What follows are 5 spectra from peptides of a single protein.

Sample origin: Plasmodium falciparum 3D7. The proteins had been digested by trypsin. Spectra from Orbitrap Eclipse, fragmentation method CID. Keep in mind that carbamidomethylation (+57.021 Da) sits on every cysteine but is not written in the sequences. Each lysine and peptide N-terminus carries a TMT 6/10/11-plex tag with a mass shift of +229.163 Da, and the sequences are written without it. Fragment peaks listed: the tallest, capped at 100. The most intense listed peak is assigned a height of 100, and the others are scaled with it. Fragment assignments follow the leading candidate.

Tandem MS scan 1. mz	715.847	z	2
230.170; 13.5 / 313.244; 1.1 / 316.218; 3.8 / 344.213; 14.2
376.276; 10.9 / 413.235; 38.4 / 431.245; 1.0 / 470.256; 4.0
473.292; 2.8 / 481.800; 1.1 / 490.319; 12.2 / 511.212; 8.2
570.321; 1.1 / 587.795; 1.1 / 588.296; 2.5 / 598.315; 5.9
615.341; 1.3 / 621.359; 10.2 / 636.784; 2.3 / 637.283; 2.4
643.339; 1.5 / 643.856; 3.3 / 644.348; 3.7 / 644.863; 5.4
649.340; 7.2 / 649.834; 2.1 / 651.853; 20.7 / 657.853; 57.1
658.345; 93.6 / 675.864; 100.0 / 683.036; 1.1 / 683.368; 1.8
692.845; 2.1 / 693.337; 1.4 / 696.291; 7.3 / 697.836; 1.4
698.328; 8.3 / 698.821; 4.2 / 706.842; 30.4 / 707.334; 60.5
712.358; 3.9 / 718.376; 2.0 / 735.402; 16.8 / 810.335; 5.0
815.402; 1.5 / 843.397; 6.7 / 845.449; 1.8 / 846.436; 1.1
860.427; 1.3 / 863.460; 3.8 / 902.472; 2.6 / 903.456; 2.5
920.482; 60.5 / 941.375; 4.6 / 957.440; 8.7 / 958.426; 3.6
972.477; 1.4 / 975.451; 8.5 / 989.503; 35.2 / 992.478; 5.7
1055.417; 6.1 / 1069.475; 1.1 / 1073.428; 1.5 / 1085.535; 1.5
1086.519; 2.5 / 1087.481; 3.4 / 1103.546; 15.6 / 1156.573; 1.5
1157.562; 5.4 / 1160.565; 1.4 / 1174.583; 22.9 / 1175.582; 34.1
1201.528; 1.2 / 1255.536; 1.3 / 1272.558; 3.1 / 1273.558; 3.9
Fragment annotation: y6 = 920.48, precursor-NH3^2 = 707.33, b2-H3PO4 = 413.24, y7-H3PO4 = 989.50, precursor-H2O^2 = 706.84, y4 = 735.40, b1 = 344.21, cleaved tag = 230.17, y2 = 490.32, y1 = 376.28, y3 = 621.36, b7-H3PO4 = 957.44, b2 = 511.21, b4 = 696.29, b6-H3PO4 = 843.40, b7 = 1055.42, b4-H3PO4 = 598.32, b5 = 810.34, b6 = 941.38, b3-H3PO4 = 470.26, b5-H3PO4 = 712.36, y5 = 863.46, a1 = 316.22, y7 = 1087.48, y2-NH3 = 473.29, y6-NH3 = 903.46, y4-NH3 = 718.38, y7-H2O = 1069.48, y5-NH3 = 846.44
Likeliest peptide: NS(+79.97)GQNMNK
Posterior probability: 0.99

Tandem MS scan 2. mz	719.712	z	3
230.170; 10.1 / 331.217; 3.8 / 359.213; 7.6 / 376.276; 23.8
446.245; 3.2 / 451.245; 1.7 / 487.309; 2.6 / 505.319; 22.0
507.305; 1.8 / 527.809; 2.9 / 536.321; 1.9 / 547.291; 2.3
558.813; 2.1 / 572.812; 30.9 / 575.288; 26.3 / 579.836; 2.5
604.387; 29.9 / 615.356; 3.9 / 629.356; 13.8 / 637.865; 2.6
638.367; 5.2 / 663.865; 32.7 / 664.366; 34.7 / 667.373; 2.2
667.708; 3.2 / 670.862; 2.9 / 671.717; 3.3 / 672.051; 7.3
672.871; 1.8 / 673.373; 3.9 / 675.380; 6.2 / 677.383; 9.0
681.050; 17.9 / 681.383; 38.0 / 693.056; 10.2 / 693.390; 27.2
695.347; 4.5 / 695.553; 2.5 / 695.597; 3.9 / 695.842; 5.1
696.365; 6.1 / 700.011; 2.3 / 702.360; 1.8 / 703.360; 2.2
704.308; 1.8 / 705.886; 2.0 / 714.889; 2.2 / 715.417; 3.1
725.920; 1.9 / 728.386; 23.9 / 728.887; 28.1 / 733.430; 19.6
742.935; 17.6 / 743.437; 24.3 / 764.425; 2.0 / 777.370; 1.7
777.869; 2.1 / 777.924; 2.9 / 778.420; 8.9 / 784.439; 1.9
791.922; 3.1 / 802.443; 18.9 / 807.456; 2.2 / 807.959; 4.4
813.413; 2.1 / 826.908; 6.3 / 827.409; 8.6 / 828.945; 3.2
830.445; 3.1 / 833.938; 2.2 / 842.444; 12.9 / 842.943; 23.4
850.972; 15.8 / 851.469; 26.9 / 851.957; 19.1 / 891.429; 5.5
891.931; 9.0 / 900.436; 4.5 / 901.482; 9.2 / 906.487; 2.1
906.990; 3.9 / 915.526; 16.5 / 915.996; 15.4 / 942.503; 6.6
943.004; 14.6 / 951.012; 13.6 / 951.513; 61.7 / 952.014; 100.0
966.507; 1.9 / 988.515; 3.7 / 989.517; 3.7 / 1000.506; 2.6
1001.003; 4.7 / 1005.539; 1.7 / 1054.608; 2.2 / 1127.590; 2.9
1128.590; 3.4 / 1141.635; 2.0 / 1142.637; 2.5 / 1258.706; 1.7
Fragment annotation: b10-H3PO4^2 13C = 664.37, b10-H3PO4^2 = 663.87, b8^2 = 572.81, y3 = 604.39, b11-H3PO4^2 13C = 728.89, y13-H3PO4^2 13C = 851.47, b3 = 575.29, y11-H3PO4^2 13C = 743.44, b11-H3PO4^2 = 728.39, y1 = 376.28, b13-H3PO4^2 13C = 842.94, y2 = 505.32, y4 = 733.43, y5-H3PO4 = 802.44, y11-H3PO4^2 = 742.94, y6-H3PO4 = 915.53, y13-H3PO4^2 = 850.97, b9^2 = 629.36, b13-H3PO4^2 = 842.44, cleaved tag = 230.17, b6 = 901.48, b13^2 13C = 891.93, b12^2 13C = 827.41, b1 = 359.21, b12^2 = 826.91, b13^2 = 891.43, y5 = 900.44, a1 = 331.22, b7 13C = 989.52, b7 = 988.52, b8-NH3 13C = 1128.59, b2 = 446.25, y11^2 = 791.92, y4-H2O = 715.42, b12-H3PO4^2 = 777.92, b8-NH3 = 1127.59, y2-H2O = 487.31, y8-H3PO4^2 = 579.84, a3 = 547.29, y12-H3PO4^2 = 807.46, b11^2 13C = 777.87, y7-H3PO4^2 = 536.32, b11^2 = 777.37
Likeliest peptide: ESELNVSRIS(+79.97)EVEK
Posterior probability: 0.99

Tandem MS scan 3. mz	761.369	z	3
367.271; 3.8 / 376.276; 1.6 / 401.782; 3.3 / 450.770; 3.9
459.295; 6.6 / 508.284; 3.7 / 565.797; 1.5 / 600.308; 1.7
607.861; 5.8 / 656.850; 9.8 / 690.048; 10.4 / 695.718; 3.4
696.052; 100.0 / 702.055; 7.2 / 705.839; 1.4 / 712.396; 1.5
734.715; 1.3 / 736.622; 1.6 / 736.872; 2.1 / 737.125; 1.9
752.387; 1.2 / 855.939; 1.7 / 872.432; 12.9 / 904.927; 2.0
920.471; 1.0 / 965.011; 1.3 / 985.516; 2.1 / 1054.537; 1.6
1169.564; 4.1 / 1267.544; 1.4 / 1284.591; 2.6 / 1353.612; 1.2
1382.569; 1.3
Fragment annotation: b6 = 872.43, y7-H3PO4^2 = 656.85, y4-H3PO4^2 = 459.30, b9-H3PO4 = 1169.56, y3^2 = 450.77, y2^2 = 367.27, y4^2 = 508.28, y3-H3PO4^2 = 401.78, b10-H3PO4 = 1284.59, b7 = 985.52, b12-H3PO4^2 = 904.93, y6-H3PO4^2 = 600.31, b8-H3PO4 = 1054.54, y1 = 376.28, y5^2 = 565.80, y7^2 = 705.84, b9 = 1267.54, b10 = 1382.57, y12-H3PO4^2 = 920.47
Likeliest peptide: DNINADLS(+79.97)DDS(+79.97)KK
Posterior probability: 0.99

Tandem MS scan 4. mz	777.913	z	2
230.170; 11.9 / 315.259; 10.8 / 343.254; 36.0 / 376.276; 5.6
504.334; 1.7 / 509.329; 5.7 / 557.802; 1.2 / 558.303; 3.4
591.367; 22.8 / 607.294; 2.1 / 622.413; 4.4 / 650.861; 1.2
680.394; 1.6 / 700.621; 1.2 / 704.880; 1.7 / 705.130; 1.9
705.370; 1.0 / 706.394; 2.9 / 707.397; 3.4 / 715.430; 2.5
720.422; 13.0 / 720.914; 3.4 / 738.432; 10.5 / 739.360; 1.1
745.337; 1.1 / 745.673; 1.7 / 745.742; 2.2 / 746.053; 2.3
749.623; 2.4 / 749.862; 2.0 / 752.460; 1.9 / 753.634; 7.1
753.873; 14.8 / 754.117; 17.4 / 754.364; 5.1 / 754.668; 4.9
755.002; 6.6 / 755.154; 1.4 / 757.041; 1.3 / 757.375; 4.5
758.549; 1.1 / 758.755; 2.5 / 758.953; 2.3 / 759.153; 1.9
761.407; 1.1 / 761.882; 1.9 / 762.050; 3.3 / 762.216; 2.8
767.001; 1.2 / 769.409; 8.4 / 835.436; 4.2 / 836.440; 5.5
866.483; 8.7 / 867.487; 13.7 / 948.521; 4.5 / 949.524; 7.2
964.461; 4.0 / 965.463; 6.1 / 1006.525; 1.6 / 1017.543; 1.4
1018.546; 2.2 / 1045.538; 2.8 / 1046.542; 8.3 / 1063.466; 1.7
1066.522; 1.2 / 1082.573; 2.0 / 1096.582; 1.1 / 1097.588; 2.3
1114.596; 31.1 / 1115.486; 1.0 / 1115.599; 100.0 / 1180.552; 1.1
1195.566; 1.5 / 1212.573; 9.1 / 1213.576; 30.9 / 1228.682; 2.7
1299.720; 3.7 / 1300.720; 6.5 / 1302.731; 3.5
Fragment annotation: b1 = 343.25, y8-H3PO4 = 1114.60, y3 = 591.37, cleaved tag = 230.17, a1 = 315.26, y8 = 1212.57, b6-H3PO4 = 866.48, b3-H3PO4 = 509.33, y1 = 376.28, y6 = 948.52, b4-H3PO4 = 622.41, y5 = 835.44, b6 = 964.46, y4 = 706.39, y2 = 504.33, y7-H3PO4 = 1017.54, y8-H3PO4^2 = 557.80
Likeliest peptide: IPS(+79.97)IEDSQK
Posterior probability: 0.99

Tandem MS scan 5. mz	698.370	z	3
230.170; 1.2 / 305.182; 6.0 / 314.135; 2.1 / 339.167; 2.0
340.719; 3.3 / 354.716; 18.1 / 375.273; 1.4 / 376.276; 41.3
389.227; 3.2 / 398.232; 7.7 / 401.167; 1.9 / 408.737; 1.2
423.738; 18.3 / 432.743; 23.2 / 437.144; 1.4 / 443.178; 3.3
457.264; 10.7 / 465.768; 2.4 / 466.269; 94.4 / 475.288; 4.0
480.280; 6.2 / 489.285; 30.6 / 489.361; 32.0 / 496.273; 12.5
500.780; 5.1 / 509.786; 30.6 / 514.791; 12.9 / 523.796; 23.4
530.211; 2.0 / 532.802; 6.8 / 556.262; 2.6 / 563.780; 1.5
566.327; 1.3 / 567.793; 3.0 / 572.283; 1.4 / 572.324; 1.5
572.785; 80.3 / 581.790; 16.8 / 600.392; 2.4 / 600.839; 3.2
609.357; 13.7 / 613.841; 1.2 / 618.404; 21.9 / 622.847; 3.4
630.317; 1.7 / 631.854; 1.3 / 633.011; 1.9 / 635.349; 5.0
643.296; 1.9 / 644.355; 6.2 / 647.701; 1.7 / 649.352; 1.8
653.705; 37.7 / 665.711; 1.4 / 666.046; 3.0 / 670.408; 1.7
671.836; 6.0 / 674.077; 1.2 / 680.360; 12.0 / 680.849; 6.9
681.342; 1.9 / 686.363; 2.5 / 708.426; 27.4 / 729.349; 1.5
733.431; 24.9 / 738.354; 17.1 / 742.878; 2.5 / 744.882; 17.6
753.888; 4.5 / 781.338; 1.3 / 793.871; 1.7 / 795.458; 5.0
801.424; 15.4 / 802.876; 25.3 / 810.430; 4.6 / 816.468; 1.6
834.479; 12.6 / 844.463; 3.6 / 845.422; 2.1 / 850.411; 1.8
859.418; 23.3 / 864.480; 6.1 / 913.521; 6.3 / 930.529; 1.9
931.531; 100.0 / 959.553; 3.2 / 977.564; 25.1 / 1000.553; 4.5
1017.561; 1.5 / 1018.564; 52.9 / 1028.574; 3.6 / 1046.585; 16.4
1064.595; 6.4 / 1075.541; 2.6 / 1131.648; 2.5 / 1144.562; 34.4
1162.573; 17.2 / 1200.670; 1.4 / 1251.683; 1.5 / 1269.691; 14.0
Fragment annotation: y6 = 931.53, y6^2 = 466.27, b8-H2O^2 = 572.79, y7 = 1018.56, y1 = 376.28, b8-H2O = 1144.56, y2 = 489.36, b7-H3PO4^2 = 489.29, y7^2 = 509.79, b4 = 708.43, b12^2 = 802.88, b7-H3PO4 = 977.56, y4 = 733.43, b13^2 = 859.42, b6-H3PO4^2 = 432.74, y3 = 618.40, b4^2 = 354.72, b8 = 1162.57, b11^2 = 738.35, b8^2 = 581.79, b3 = 609.36, y5 = 834.48, b2 = 496.27, y6-H2O^2 = 457.26, b5^2 = 398.23, b8-H3PO4^2 = 532.80, b8-H3PO4 = 1064.60, y6-H2O = 913.52, y10-H3PO4^2 = 644.36, b6-H3PO4 = 864.48, b3^2 = 305.18, b10-H2O^2 = 671.84, y7-H2O^2 = 500.78, b5 = 795.46, b13-H3PO4^2 = 810.43, y7-H2O = 1000.55, b12-H3PO4^2 = 753.89, internal PTDE = 443.18, y9-H3PO4^2 = 600.84, b5-H2O^2 = 389.23, precursor-H3PO4^3 13C = 666.05, internal PTDEL = 556.26, b7 = 1075.54, y8 = 1131.65, y11^2 = 742.88, y3-H2O = 600.39, internal PTD = 314.14, internal SPTD = 401.17, b13-H2O^2 = 850.41, b12-H2O^2 = 793.87, b9^2 = 630.32, y5-H2O = 816.47, b11-H2O^2 = 729.35, y9-H3PO4 = 1200.67, precursor-H3PO4^3 = 665.71, y8^2 = 566.33, b10-H3PO4^2 = 631.85, y5-H2O^2 = 408.74, cleaved tag = 230.17
Likeliest peptide: EHIVSS(+79.97)ISPTDELK
Posterior probability: 0.98

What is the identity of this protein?
Uncharacterized protein (PF3D7_1327300, A0A5K1K8E0).